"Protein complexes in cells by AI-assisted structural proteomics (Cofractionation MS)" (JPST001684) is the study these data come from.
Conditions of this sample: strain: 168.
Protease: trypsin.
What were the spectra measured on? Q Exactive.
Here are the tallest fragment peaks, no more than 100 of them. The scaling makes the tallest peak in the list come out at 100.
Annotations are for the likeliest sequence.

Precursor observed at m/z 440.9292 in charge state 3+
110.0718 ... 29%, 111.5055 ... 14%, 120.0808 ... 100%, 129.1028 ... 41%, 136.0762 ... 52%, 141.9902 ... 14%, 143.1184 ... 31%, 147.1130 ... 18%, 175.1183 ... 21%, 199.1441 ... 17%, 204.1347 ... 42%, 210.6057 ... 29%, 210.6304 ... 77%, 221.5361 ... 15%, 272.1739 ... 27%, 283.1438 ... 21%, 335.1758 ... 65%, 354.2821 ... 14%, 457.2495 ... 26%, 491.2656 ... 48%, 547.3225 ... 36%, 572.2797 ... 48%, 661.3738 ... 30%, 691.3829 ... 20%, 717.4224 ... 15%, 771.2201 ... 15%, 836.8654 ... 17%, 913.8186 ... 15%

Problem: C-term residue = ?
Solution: Lysine, written K.

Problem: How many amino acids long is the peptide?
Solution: Its length is 13 residues.

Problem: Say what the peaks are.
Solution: 147.1130 (y(1)), 204.1347 (y(2)), 335.1758 (y(3)), 491.2656 (y(5)), 661.3738 (y(7)), 547.3225 (b(5)), 129.1028 (y(1)-H2O), 120.0808 (imm(F))

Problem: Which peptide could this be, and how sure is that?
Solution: KTIGFIGLGVMGK 0.99

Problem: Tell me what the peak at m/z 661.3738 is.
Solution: That peak, m/z 661.3738, is y(7): the last 7 residues (GLGVMGK), charge 1+.

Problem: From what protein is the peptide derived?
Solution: Uncharacterized oxidoreductase YkwC (ykwC, O34948), residues 3 to 15.